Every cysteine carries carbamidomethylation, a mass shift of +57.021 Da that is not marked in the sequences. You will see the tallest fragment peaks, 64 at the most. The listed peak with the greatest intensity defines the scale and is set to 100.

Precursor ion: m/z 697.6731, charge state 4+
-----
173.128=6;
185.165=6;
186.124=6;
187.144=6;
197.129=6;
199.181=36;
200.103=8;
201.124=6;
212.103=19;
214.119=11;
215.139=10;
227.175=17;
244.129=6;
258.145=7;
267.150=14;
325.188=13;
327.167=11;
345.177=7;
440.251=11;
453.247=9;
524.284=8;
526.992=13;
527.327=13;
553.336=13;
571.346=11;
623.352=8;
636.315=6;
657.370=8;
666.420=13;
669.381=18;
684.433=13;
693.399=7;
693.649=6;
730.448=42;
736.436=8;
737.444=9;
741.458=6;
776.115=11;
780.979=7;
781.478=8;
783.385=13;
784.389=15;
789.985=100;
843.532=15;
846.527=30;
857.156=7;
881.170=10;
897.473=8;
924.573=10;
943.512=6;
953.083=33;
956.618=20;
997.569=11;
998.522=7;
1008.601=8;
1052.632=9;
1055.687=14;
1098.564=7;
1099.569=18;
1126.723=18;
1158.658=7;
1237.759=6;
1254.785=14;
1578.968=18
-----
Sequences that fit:
1) LLSGVTIAQGGVLPNIQAVLLPKKTEK [99%]
Modifications: none
Molecular formula: C127H223N33O36
Theoretical neutral mass: 2786.6634 Da
Bond coverage: 15 of 26
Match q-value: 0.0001
Neutral mass: 2786.663 Da
Order not shown by the fragments: S3-T6, A8-Q9, N15-I16, P22-K27
Marked peaks:
173.128 → internal LS-CO
187.144 → internal TI-CO
197.129 → internal TI-H2O
199.181 → a2+
200.103 → internal AQ
201.124 → internal LS
212.103 → internal PN
214.119 → internal GGV
215.139 → internal TI
227.175 → b2+
244.129 → internal SGV
258.145 → y2-H2O+
325.188 → internal LPN
345.177 → internal SGVT
453.247 → internal PNIQ
524.284 → internal PNIQA
526.992 → y14+++
527.327 → y14+++ M+1
553.336 → b6-H2O+
571.346 → b6+
623.352 → internal PNIQAV
666.420 → b7-H2O+
684.433 → b7+
730.448 → y6+
741.458 → y13++
780.979 → y14-H2O++
781.478 → y14-NH3++
789.985 → y14++
843.532 → y7+
846.527 → y15++
924.573 → y17++
953.083 → y18++
956.618 → y8+
997.569 → b11+
1008.601 → y19-NH3++
1052.632 → y20++
1055.687 → y9+
1126.723 → y10+
1254.785 → y11+
1578.968 → y14+

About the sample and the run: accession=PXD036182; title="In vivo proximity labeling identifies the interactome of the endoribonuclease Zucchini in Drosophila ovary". Organism(s): Drosophila melanogaster. Recorded for this sample: material: ovary; genotype: transgenic Zucchini-TurboID; treatment: bait: Zucchini-TurboID; extract: streptavidin-enriched biotinylated peptides. Enzyme used for proteolysis: trypsin. Acquired on Orbitrap Eclipse with HCD.